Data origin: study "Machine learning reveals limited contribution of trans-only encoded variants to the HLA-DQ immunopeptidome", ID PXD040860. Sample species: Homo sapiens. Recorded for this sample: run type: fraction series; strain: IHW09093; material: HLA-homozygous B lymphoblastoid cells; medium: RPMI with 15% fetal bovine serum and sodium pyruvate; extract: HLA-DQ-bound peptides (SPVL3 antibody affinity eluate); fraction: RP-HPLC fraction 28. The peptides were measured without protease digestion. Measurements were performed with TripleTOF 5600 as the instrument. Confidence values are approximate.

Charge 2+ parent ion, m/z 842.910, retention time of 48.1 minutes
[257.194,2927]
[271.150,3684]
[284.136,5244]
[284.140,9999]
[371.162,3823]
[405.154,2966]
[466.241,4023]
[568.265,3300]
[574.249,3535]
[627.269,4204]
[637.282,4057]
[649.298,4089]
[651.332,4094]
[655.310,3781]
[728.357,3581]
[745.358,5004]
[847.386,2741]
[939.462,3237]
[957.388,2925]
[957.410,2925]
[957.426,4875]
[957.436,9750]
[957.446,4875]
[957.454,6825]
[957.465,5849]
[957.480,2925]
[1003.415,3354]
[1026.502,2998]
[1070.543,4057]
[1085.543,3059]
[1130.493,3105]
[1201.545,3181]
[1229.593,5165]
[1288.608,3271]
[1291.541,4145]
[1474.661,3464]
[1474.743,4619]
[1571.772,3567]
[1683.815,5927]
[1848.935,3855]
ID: LPWSMLPDVIDDFH
Conf.: 99%
Modifications: none; Formula: C79H113N17O22S; Monoisotopic mass: 1683.7967 Da; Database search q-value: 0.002; From protein: Sodium-dependent lysophosphatidylcholine symporter 1 (MFSD2A, Q8NA29); Location: 414-427; Measured neutral mass: 1683.805 Da; Residues whose order the peaks leave open: P7-D8, V9-H14
Labelled peaks: 745.36: y6; 957.44: y8; 1070.54: y9; 1201.55: y10; 1288.61: y11; 1474.66: y12; 1571.77: y13; 728.36: b6; 939.46: y8-H2O; 466.24: b4-H2O